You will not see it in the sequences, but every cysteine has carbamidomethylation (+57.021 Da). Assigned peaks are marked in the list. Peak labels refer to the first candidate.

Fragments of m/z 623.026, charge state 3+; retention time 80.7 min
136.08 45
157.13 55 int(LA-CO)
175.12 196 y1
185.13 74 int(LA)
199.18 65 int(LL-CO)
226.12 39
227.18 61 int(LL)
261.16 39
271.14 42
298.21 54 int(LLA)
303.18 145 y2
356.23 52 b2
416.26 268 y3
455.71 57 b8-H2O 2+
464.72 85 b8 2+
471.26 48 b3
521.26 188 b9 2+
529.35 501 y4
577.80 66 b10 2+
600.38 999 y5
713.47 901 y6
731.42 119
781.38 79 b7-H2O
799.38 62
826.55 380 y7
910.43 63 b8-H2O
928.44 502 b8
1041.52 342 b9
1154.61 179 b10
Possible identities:
1. LK[GG]DPSGSELLLAILQR [confident, 99%]
Elemental formula: C82H143N23O26 | Calculated monoisotopic mass: 1866.0575 Da | Bond coverage: 10 of 15 | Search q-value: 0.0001 | Protein: Protein-lysine N-methyltransferase EEF2KMT (Eef2kmt, Q3UZW7) | Residues: 38-53 | Taxon: Mus musculus | Observed mass: 1866.056 Da

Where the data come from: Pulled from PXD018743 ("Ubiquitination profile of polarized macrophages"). organism=Mus musculus. Sample conditions: material: macrophages; treatment: vehicle (PBS); extract: K-ε-GG ubiquitin remnant peptide enrichment. Enzymatic digestion was performed using trypsin. The measurements used Q Exactive as the mass spectrometer and HCD for fragmentation.